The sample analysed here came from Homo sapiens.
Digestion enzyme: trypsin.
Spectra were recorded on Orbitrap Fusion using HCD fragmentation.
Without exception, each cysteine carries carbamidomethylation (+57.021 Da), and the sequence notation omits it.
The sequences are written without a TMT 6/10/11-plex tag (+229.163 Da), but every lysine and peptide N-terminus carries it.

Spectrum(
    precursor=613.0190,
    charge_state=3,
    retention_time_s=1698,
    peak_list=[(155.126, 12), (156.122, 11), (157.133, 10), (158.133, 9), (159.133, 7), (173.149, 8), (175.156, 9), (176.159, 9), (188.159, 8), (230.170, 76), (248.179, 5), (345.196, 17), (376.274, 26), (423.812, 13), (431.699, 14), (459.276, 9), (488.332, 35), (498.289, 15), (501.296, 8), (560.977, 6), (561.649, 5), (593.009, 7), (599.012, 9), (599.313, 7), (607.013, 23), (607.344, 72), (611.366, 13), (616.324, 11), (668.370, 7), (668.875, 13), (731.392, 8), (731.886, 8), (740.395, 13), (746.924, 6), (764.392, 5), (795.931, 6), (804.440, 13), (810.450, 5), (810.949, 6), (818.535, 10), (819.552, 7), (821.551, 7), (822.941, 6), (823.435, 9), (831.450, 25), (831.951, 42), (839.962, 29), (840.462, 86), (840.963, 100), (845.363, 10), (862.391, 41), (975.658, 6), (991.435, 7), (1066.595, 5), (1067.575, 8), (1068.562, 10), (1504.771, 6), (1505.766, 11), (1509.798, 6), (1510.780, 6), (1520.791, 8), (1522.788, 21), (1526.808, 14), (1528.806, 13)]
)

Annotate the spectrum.
  230.170 tag ion
  345.196 b1
  376.274 y1
  423.812 y3++
  431.699 b5++
  488.332 y4++
  498.289 y8+++
  501.296 b2
  607.013 parent-H2O+++
  607.344 parent-NH3+++
  611.366 y6++
  616.324 b3
  668.875 y7++
  731.392 b8++
  746.924 y8++
  845.363 b5-NH3
  862.391 b5
  975.658 y4
  991.435 b6

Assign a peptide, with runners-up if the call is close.
#1 DRDMDELKK - secure